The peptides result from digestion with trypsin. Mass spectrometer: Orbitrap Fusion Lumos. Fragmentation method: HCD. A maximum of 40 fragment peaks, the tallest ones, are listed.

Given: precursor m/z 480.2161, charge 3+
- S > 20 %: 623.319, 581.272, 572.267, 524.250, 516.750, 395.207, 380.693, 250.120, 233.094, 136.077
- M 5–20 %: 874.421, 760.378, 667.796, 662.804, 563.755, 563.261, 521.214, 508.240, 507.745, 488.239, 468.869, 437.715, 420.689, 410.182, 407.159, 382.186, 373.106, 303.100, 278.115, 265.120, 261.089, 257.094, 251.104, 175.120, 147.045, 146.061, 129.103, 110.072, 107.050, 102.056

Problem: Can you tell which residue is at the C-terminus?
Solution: Arginine (R).

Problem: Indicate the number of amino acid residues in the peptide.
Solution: Its length is 12 residues.

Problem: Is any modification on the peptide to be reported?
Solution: Negative.

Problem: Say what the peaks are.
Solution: 175.120 y1, 395.207 y3, 524.250 y4, 623.319 y5, 760.378 y6, 380.693 y6²⁺, 874.421 y7, 437.715 y7²⁺, 488.239 y8²⁺, 516.750 y9²⁺, 581.272 y10²⁺, 662.804 y11²⁺, 278.115 b2, 407.159 b3, 507.745 y9-H2O²⁺, 508.240 y9-NH3²⁺, 572.267 y10-H2O²⁺, 261.089 b2-NH3, 250.120 a2, 410.182 int GTNH, 102.056 imm. E, 110.072 imm. H, 136.077 imm. Y

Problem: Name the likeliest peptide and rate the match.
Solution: NYEGTNHVEGYR 0.99

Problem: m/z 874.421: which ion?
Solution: The peak at m/z 874.421 comes from y7, that is, the last 7 residues (NHVEGYR), charge 1+.

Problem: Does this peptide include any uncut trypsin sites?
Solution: No missed sites.

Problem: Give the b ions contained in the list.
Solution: b2 and b3.

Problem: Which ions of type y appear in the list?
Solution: y1, y3, y4, y5, y6, y7, y8, y9, y10 and y11.